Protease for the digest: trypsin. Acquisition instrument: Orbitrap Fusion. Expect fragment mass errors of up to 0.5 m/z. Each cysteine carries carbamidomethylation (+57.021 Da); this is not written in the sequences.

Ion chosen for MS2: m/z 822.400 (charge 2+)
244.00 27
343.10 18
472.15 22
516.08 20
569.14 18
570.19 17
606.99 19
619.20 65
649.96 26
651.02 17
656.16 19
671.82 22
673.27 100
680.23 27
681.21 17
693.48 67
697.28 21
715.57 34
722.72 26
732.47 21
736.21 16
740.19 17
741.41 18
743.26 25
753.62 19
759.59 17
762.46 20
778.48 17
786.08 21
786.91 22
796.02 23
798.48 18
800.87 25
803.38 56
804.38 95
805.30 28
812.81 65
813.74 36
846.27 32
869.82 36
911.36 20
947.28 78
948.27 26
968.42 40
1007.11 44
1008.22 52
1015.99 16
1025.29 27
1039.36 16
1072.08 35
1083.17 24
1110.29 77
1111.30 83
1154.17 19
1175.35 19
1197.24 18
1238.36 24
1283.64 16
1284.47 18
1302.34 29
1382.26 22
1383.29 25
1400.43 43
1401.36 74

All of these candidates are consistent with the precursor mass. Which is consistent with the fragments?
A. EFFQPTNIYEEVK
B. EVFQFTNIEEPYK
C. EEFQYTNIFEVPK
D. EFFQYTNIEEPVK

Best fit: C

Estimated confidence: 99%
Labelled peaks:
  244.00 y2
  343.10 y3
  472.15 y4
  619.20 y5
  846.27 y7
  947.28 y8
  1110.29 y9
  1238.36 y10
  693.48 y11^2
  1025.29 b8
  1400.43 b11
  516.08 b4-18
  1008.22 b8-17
  948.27 y8 13C